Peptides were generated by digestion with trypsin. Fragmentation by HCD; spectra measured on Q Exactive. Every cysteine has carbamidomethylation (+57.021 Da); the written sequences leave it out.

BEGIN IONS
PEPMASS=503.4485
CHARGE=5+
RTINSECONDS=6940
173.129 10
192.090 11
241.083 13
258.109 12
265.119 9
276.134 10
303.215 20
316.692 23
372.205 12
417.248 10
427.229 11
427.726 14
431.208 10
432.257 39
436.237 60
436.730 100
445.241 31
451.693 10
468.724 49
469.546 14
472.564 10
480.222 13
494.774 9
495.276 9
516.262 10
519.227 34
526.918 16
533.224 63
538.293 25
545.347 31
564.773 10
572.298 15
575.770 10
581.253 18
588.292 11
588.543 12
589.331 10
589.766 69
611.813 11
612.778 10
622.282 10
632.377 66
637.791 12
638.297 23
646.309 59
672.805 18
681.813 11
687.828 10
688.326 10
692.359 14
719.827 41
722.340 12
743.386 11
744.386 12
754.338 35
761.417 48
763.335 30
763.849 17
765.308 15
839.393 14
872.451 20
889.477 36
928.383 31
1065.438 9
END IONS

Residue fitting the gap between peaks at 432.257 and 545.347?
The spacing comes out at 113.090. That corresponds to leucine or isoleucine (L/I), residue mass 113.084.

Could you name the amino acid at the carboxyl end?
It is lysine (K).

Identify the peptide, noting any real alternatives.
YERDSNYHLLM(ox)SVQESLERK - 99%

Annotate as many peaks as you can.
258.11 -> int QE; 265.12 -> a2; 303.22 -> y2; 316.69 -> y5++; 372.21 -> y6-H2O++; 431.21 -> b10+++; 432.26 -> y3; 436.24 -> y7-H2O++; 436.73 -> y7-NH3++; 445.24 -> y7++; 480.22 -> b11+++; 494.77 -> y8++; 495.28 -> y8++ isotope; 533.22 -> b8++; 538.29 -> y9++; 545.35 -> y4; 581.25 -> b9-NH3++; 589.77 -> b9++; 611.81 -> y10++; 632.38 -> y5; 637.79 -> b10-NH3++; 646.31 -> b10++; 719.83 -> b11++; 744.39 -> y6-NH3; 754.34 -> b12-H2O++; 761.42 -> y6; 763.34 -> b12++; 872.45 -> y7-NH3; 889.48 -> y7; 928.38 -> b7; 1065.44 -> b8

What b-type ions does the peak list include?
b7, b8, b9, b10, b11 and b12.

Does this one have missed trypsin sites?
Yes, 2: after R3 and R19.

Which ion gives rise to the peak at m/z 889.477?
m/z 889.477 is y7: the last 7 residues (QESLERK), charge 1+.

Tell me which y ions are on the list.
y2, y3, y4, y5, y6, y7, y8, y9 and y10.